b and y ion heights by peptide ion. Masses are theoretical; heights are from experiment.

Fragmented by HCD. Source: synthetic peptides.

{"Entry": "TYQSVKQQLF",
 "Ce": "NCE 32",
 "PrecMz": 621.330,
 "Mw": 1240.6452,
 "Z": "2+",
 "mzs": [166.0863, 265.1183, 279.1703, 393.1768, 407.2289, 418.2191, 425.2451, 480.2089, 482.2484, 535.2875, 579.2773, 663.3824, 707.3723, 762.4509, 835.4308, 849.4828, 963.4894, 977.5414, 1076.5735],
 "intensities": [100.00, 95.46, 45.46, 27.27, 4.54, 9.09, 13.64, 13.64, 22.73, 13.64, 9.09, 63.62, 4.54, 27.27, 45.46, 68.16, 77.29, 36.35, 9.09],
 "label": ["y1", "b2", "y2", "b3", "y3", "b7++", "y7++", "b4", "b8++", "y4", "b5", "y5", "b6", "y6", "b7", "y7", "b8", "y8", "b9"]}

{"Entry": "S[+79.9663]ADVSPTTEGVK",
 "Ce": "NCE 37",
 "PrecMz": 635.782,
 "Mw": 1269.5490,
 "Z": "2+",
 "mzs": [147.1128, 239.0428, 246.1812, 303.2027, 354.0697, 366.2003, 409.7163, 432.2453, 533.2930, 634.3406, 731.3934, 818.4254, 917.4938, 1032.5208],
 "intensities": [14.00, 18.99, 2.00, 22.00, 21.00, 13.00, 4.00, 14.00, 20.00, 13.00, 100.00, 99.02, 37.99, 9.00],
 "label": ["y1", "b2", "y2", "y3", "b3", "y7++", "y8++", "y4", "y5", "y6", "y7", "y8", "y9", "y10"]}

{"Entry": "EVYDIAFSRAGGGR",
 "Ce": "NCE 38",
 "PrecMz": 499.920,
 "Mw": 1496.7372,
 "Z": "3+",
 "mzs": [175.1190, 229.1183, 287.1644, 289.1619, 330.6805, 346.1833, 392.1816, 404.2146, 417.2205, 439.7332, 496.2752, 553.7887, 635.3204, 684.8546, 807.4220],
 "intensities": [9.00, 13.00, 2.00, 1.00, 7.00, 10.00, 4.00, 23.00, 15.00, 68.99, 100.00, 60.01, 58.98, 3.00, 1.00],
 "label": ["y1", "b2", "y6++", "y3", "y7++", "y4", "b3", "y8++", "y5", "y9++", "y10++", "y11++", "y12++", "y13++", "y8"]}

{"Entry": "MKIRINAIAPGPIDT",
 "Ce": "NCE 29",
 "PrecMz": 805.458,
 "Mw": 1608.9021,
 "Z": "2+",
 "mzs": [120.0655, 235.0925, 445.2293, 502.2508, 506.3102, 529.3279, 583.3474, 599.3035, 631.8737, 670.3406, 688.4158, 745.9292, 827.4920, 940.5760, 1011.6132, 1165.6874],
 "intensities": [5.00, 10.00, 14.00, 6.00, 2.00, 4.00, 8.00, 68.02, 6.00, 20.00, 4.00, 5.00, 5.00, 32.01, 100.00, 13.00],
 "label": ["y1", "y2", "y4", "y5", "b9++", "b4", "b11++", "y6", "b12++", "y7", "b13++", "b14++", "b7", "b8", "b9", "b11"]}

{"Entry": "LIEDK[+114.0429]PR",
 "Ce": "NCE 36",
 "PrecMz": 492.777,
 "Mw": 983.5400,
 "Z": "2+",
 "mzs": [175.1190, 227.1754, 272.1717, 514.3096, 629.3365, 758.3792, 871.4632],
 "intensities": [5.00, 8.00, 12.00, 32.01, 24.00, 100.00, 18.01],
 "label": ["y1", "b2", "y2", "y3", "y4", "y5", "y6"]}

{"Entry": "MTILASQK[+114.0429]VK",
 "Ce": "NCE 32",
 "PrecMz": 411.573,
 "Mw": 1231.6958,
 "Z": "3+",
 "mzs": [147.1128, 233.0954, 246.1812, 346.1795, 352.2085, 459.2636, 488.3191, 616.3777, 703.4097, 745.3913, 774.4468, 887.5309],
 "intensities": [100.00, 36.01, 70.02, 31.01, 6.00, 13.00, 64.01, 26.00, 50.00, 7.00, 71.00, 37.99],
 "label": ["y1", "b2", "y2", "b3", "y5++", "b4", "y3", "y4", "y5", "b7", "y6", "y7"]}

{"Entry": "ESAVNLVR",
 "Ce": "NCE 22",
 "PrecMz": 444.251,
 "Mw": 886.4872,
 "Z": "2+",
 "mzs": [175.1190, 217.0819, 274.1874, 288.1190, 300.6950, 336.2136, 379.7296, 387.1874, 387.2714, 501.3144, 600.3828, 671.4199, 758.4519],
 "intensities": [15.00, 6.00, 21.00, 4.00, 10.00, 6.00, 2.00, 2.00, 25.00, 100.00, 24.00, 21.00, 4.00],
 "label": ["y1", "b2", "y2", "b3", "y5++", "y6++", "y7++", "b4", "y3", "y4", "y5", "y6", "y7"]}

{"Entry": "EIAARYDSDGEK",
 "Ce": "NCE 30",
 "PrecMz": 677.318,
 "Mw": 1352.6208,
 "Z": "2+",
 "mzs": [147.1128, 243.1339, 333.1768, 535.2358, 541.3093, 556.2543, 612.7964, 819.3995, 1021.4585, 1078.4800, 1111.5015, 1207.5226],
 "intensities": [66.02, 10.00, 79.98, 42.99, 7.00, 12.00, 31.01, 45.00, 100.00, 24.00, 27.00, 56.01],
 "label": ["y1", "b2", "y3", "y5", "b5", "y10++", "y11++", "b7", "b9", "b10", "y10", "b11"]}

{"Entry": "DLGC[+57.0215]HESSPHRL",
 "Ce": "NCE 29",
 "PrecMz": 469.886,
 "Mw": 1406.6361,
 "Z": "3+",
 "mzs": [132.1019, 229.1183, 261.6610, 286.1397, 288.2030, 305.1770, 348.6930, 425.2619, 481.7438, 522.3147, 561.7591, 590.2698, 609.3467, 646.8118, 696.3787, 712.2719, 799.3040, 825.4213, 886.3359, 962.4802],
 "intensities": [3.00, 11.00, 12.00, 1.00, 2.00, 2.00, 1.00, 3.00, 22.00, 18.99, 7.00, 100.00, 4.00, 3.00, 9.00, 2.00, 1.00, 6.00, 2.00, 2.00],
 "label": ["y1", "b2", "y4++", "b3", "y2", "y5++", "y6++", "y3", "y8++", "y4", "y9++", "y10++", "y5", "y11++", "y6", "b6", "b7", "y7", "b8", "y8"]}

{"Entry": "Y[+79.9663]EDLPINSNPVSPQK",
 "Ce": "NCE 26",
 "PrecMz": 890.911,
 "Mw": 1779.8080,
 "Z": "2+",
 "mzs": [147.1128, 372.2242, 373.0795, 459.2562, 488.1065, 590.8196, 601.1906, 647.3617, 655.3774, 698.2433, 769.4203, 856.4523, 970.4952, 1083.5793, 1180.6321],
 "intensities": [2.00, 14.00, 32.01, 14.00, 40.99, 31.01, 14.00, 13.00, 15.00, 2.00, 3.00, 7.00, 16.00, 4.00, 100.00],
 "label": ["y1", "y3", "b2", "y4", "b3", "y11++", "b4", "y12++", "y6", "b5", "y7", "y8", "y9", "y10", "y11"]}

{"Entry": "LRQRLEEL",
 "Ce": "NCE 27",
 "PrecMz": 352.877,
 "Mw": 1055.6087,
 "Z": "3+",
 "mzs": [132.1019, 277.6797, 334.2217, 398.2510, 398.7430, 463.2643],
 "intensities": [28.00, 23.00, 16.00, 4.00, 100.00, 79.00],
 "label": ["y1", "b4++", "b5++", "b3", "b6++", "b7++"]}